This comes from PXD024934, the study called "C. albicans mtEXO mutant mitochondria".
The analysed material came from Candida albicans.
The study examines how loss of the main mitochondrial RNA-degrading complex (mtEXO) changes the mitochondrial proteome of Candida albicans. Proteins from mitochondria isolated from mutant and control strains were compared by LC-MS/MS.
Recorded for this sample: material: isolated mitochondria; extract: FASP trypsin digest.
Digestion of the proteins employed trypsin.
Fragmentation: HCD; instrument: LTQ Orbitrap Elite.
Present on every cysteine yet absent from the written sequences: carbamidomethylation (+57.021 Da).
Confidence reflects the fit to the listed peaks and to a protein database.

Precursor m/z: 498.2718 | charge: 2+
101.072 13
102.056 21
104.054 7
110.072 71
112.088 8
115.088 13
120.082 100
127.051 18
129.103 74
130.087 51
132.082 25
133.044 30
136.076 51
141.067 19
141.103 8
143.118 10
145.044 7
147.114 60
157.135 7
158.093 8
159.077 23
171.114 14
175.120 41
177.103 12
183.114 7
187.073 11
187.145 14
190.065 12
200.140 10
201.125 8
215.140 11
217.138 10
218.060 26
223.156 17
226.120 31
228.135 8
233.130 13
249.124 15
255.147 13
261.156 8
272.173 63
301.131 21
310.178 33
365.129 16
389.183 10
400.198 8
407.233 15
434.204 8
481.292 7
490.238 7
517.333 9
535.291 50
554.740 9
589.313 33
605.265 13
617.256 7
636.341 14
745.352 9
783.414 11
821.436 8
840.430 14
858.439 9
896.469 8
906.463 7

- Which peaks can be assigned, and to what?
  147.114 → y(1) +K
310.178 → y(2) +Y
407.233 → y(3) +P
896.469 → y(7)
171.114 → b(2) +VA
589.313 → b(5) +FRD
129.103 → y(1)-H2O
130.087 → y(1)-NH3
143.118 → a(2)
112.088 → imm. R-NH3
120.082 → imm. F
136.076 → imm. Y

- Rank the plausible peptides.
  VAFRDPYK
Assignment confidence: 0.99

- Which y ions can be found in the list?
  y1, y2, y3 and y7.

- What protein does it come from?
  Large ribosomal subunit protein uL2 (RPL2, A0A1D8PF08), residues 61 to 68.